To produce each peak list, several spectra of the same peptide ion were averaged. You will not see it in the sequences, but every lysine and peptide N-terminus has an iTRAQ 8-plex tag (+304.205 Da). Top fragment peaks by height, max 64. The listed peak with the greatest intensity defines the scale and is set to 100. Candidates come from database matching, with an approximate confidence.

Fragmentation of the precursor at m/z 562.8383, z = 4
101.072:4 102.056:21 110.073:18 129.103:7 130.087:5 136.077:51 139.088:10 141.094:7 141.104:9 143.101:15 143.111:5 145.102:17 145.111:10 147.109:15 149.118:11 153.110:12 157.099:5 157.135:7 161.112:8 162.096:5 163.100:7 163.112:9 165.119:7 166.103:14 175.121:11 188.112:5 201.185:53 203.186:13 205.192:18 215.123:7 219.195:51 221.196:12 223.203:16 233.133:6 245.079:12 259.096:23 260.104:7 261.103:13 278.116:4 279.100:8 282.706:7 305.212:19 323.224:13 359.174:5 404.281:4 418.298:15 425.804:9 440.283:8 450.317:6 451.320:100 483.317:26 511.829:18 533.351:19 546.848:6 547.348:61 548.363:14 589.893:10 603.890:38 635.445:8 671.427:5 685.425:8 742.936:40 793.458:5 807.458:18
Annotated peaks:
- 451.320: y1
- 282.706: y2^2
- 635.445: y3
- 418.298: b1
- 425.804: b2^2
- 483.317: b3^2
- 511.829: b4^2
- 547.348: b5^2
- 603.890: b6^2
- 685.425: b7^2
- 742.936: b8^2
- 807.458: b9^2
- 245.079: DE internal
- 279.100: YD internal
- 102.056: imm(E)
- 136.077: imm(Y)
- 305.212: whole tag
Sequence: LKDGALYDEALK
Probability: 99%
Formula: C81[13C]21H170N23[15N]3O29 | Matched intensity: 46% | Order not fixed by the main ion series: none

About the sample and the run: The specimen is from Escherichia coli. The data were collected using HCD fragmentation.